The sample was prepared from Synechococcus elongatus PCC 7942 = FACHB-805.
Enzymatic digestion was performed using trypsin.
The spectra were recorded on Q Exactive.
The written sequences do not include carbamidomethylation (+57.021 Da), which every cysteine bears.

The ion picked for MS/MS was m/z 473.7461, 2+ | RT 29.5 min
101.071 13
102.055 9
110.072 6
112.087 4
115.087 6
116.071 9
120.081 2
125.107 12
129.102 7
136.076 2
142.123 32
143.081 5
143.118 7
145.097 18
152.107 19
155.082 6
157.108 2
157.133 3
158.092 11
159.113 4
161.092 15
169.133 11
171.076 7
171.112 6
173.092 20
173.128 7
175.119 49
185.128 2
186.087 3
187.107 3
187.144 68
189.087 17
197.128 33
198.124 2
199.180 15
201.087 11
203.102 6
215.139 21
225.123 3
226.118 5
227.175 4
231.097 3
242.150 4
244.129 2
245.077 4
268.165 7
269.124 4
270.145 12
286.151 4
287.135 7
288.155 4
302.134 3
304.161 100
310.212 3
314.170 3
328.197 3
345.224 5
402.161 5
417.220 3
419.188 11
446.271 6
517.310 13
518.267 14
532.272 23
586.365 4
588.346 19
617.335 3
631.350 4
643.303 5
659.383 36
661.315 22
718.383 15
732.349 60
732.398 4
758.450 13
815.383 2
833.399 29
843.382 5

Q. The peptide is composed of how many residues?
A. A total of 8 residues.

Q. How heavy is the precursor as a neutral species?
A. 945.478 Da, which is the difference m/z − 1.00728 multiplied by 2.

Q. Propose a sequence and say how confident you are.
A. LTAELDER
Est. probability: 0.99

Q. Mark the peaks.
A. 304.161 y2, 187.144 a2, 732.349 y6, 175.119 y1, 197.128 b2-18, 833.399 y7, 532.272 y4, 661.315 y5, 215.139 b2, 173.092 int(TA), 145.097 int(TA-28), 158.092 y1-17, 419.188 y3, 201.087 int(AE), 102.055 imm(E), 268.165 b3-18, 287.135 y2-17, 155.082 int(TA-18), 402.161 y3-17, 643.303 y5-18, 112.087 imm(R-17), 245.077 int(DE), 286.151 y2-18, 302.134 int(TAE), 314.170 int(AEL), 815.383 y7-18, 157.108 y1-18
Probably co-isolated: LITVTGQGR (2+), giving 227.175 b2, 417.220 y4, 518.267 y5, 617.335 y6, 718.383 y7